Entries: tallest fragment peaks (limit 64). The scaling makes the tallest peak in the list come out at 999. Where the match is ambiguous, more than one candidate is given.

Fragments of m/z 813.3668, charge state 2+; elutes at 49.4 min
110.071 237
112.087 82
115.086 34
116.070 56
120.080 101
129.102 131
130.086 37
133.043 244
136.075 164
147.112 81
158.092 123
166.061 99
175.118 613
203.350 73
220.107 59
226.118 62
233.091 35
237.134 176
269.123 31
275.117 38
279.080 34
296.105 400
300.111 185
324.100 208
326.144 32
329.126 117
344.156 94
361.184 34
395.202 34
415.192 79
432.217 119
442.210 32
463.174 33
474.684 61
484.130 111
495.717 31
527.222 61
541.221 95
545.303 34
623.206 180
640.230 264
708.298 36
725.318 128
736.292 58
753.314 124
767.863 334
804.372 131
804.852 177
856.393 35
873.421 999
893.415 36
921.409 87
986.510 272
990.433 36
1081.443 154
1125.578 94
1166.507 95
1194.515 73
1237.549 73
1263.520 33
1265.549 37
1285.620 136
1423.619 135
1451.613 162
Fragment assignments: 112.087 immonium R-NH3, 133.043 a1, 136.075 immonium Y, 158.092 y1-NH3, 175.118 y1, 296.105 a2, 324.100 b2, 329.126 internal-PAC(cam), 344.156 y3-NH3, 361.184 y3, 415.192 y4-NH3, 432.217 y4, 442.210 internal-IPAC(cam), 484.130 b3, 541.221 b8 2+, 545.303 y5, 623.206 b4-NH3, 640.230 b4, 725.318 a5, 736.292 b5-NH3, 753.314 b5, 804.372 p-H2O 2+, 804.852 p-NH3 2+, 856.393 y8-NH3, 873.421 y8, 893.415 a7, 921.409 b7, 986.510 y9, 1081.443 b8, 1125.578 y10-NH3, 1194.515 b9, 1265.549 b10, 1285.620 y11-NH3, 1423.619 a12, 1451.613 b12
Best hit: C(cam)YC(cam)RIPAC(cam)IAGER (99%)
PTMs: carbamidomethylation on C1, carbamidomethylation on C3 and carbamidomethylation on C8
Molecular formula: C66H108N22O20S3
Calculated monoisotopic mass: 1624.7272 Da
Explained intensity: 71%
Cleavages seen: 9 of 12
Observed mass: 1624.719 Da
Cleavage: one end was not made by the enzyme
Order taken from the database: C1-Y2, P6-A7, G11-E12

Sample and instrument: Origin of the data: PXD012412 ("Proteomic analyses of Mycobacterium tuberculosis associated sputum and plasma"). Species listed for the study: Mycobacterium tuberculosis and Homo sapiens. The sample: extract: FASP tryptic digest. The protein sample was treated with trypsin for digestion. Spectra from Q Exactive, fragmentation method HCD.